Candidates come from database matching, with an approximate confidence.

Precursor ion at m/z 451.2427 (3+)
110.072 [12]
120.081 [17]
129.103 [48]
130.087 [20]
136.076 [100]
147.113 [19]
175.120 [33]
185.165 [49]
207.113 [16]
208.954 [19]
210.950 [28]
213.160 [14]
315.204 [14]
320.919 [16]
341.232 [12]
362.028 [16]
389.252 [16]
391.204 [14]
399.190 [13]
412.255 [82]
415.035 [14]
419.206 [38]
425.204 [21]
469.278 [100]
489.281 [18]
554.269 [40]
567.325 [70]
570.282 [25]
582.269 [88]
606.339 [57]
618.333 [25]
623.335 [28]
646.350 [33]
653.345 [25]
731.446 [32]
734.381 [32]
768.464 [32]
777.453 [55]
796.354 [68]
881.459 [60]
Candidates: {"VLSGNFQHGPPAK": "99%"}
Molecular formula: C61H94N18O17
Calculated mass: 1350.7044 Da
Source protein: Uncharacterized protein (BN1205_031080, B9QN82)
Residues: 65-77
Taxon: Toxoplasma gondii
Stretches of unproven order: V1-L2, S3-N5, P11-A12
Fragment assignments: 110.072 immonium H; 120.081 immonium F; 129.103 y1-H2O; 130.087 y1-NH3; 147.113 y1; 185.165 a2; 213.160 b2; 315.204 y3; 412.255 y4; 469.278 y5; 570.282 y11(2+); 606.339 y6; 618.333 b6; 881.459 y8

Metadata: Organisms in this study: Toxoplasma gondii RH and Toxoplasma gondii PRU. Proteolytic enzyme: trypsin.